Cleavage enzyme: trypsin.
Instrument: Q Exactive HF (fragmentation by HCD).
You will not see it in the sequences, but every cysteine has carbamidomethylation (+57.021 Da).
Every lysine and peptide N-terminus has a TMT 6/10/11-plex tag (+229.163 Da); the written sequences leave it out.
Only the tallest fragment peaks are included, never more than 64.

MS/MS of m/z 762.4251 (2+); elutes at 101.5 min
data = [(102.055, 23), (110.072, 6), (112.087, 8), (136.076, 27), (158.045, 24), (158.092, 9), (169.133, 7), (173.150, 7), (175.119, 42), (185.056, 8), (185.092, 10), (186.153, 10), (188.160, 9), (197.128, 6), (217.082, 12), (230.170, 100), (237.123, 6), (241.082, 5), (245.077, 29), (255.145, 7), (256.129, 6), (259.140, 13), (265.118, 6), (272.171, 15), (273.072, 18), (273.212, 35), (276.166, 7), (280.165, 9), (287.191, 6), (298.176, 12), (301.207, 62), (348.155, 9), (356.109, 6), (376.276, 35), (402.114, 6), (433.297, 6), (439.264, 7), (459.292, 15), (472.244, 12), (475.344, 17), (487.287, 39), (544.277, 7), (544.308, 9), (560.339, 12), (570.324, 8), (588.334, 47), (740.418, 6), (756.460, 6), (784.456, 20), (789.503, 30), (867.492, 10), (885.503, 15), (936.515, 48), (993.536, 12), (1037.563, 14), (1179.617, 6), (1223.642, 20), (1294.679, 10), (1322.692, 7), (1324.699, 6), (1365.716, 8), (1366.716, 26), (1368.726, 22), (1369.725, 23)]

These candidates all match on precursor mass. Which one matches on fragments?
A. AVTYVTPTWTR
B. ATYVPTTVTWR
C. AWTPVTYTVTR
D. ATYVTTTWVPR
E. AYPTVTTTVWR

Candidate C: AWTPVTYTVTR.

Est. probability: 99%
Fragment ions: y1 175.119; y2 276.166; y8 936.515; y9 1037.563; y10 1223.642; b1 301.207; b2 487.287; b3 588.334; b5 784.456; b6 885.503; y1-NH3 158.092; y2-NH3 259.140; b3-H2O 570.324; b6-H2O 867.492; a1 273.212; a2 459.292; a3 560.339; a5 756.460; int(PV-CO) 169.133; int(PV) 197.128; int(TY-CO) 237.123; int(TY) 265.118; int(TPV-H2O) 280.165; int(TPV) 298.176; immonium R-NH3 112.087; immonium Y 136.076; intact tag 230.170